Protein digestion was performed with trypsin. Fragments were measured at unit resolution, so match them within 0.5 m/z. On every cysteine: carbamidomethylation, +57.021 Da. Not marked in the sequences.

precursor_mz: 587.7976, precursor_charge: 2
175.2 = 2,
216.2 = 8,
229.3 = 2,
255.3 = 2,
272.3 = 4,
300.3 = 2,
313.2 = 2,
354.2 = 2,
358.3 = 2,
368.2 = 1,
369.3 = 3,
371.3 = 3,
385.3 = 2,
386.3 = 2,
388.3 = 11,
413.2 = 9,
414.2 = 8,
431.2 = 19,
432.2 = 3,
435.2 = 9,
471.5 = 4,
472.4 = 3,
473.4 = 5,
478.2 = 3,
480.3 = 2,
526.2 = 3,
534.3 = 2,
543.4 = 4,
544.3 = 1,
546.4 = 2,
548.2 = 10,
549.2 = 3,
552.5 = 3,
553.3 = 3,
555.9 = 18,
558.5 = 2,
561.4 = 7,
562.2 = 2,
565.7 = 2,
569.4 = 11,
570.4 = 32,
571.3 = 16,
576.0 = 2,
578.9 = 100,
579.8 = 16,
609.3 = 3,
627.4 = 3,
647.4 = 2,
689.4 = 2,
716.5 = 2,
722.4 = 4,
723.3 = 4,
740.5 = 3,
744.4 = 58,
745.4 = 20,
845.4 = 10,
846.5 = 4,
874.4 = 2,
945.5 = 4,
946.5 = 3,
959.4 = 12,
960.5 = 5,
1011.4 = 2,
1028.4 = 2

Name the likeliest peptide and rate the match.
1. TNNTPVLCQK (confidence 99%)

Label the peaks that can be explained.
{"y3": 435.2, "y4": 548.2, "y5": 647.4, "y6": 744.4, "y7": 845.4, "y8": 959.4, "b2": 216.2, "b4": 431.2, "b6": 627.4, "b7": 740.5, "b9": 1028.4, "b4-H2O": 413.2, "b6-H2O": 609.3, "b7-H2O": 722.4, "b7-NH3": 723.3, "b9-NH3": 1011.4, "parent-H2O++": 578.9, "b4 isotope": 432.2, "y4 isotope": 549.2, "y6 isotope": 745.4, "y7 isotope": 846.5, "y8 isotope": 960.5}

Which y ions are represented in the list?
y3, y4, y5, y6, y7 and y8.

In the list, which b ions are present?
b2, b4, b6, b7 and b9.

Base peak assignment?
The ion parent-H2O++ accounts for m/z 578.9: the whole peptide after loss of water.

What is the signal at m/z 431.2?
The annotation at m/z 431.2 is b4, which stands for the first 4 residues (TNNT), charge 1+.